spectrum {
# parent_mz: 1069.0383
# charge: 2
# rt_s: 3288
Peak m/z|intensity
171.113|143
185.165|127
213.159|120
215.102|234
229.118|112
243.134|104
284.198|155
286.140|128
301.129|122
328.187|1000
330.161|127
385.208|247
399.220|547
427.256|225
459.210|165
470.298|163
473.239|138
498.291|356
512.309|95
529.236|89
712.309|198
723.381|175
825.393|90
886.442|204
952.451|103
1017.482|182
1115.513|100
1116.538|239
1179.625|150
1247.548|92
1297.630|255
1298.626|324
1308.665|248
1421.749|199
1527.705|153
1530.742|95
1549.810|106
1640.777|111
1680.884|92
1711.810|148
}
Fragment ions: y5 (712.309), y6 +L (825.393), y10 (1297.630), b2 +VD (215.102), b3 +I (328.187), b4 +V (427.256), b5 +A (498.291), a5 (470.298), internal IVA (284.198), internal DIVA (399.220), internal DPFI (473.239), internal DLHY (529.236), internal PFIDLH (723.381), y10 M+1 (1298.626)
Proposed peptides:
- VDIVAINDPFIDLHYMVY	0.90
Mods: none; Theoretical neutral mass: 2136.0602 Da; Precursor error: +0.9 ppm; Matched intensity: 52%; Cleavages seen: 7 of 17; Observed mass: 2136.062 Da; Residues whose order the peaks leave open: V1-D2, I6-D8, P9-D12, H14-Y18

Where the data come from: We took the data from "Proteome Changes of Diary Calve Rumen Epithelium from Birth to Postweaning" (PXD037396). Species: Bos taurus. Recorded for this sample: strain: Holstein; material: rumen epithelium. The proteins underwent trypsin digestion. Acquired on Q Exactive HF with HCD.